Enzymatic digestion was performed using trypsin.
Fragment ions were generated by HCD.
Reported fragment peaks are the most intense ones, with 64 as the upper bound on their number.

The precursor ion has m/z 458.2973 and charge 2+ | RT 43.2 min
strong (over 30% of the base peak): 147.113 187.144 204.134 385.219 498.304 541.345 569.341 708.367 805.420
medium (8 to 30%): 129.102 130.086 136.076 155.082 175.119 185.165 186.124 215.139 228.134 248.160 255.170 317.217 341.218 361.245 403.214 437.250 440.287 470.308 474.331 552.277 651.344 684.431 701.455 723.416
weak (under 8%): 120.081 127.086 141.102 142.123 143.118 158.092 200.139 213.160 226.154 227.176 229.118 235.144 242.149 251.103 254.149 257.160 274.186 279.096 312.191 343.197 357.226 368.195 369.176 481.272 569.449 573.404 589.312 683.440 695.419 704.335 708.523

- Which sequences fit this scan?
    TIQVILTK 0.99

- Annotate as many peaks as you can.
  129.102 (y1-18), 130.086 (y1-17), 147.113 (y1), 187.144 (a2), 215.139 (b2), 248.160 (y2), 341.218 (int(IQV)), 343.197 (b3), 361.245 (y3), 474.331 (y4), 573.404 (y5), 683.440 (y6-18), 684.431 (y6-17), 701.455 (y6)

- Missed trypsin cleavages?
  Missed cleavages: none.

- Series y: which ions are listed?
  y1, y2, y3, y4, y5 and y6.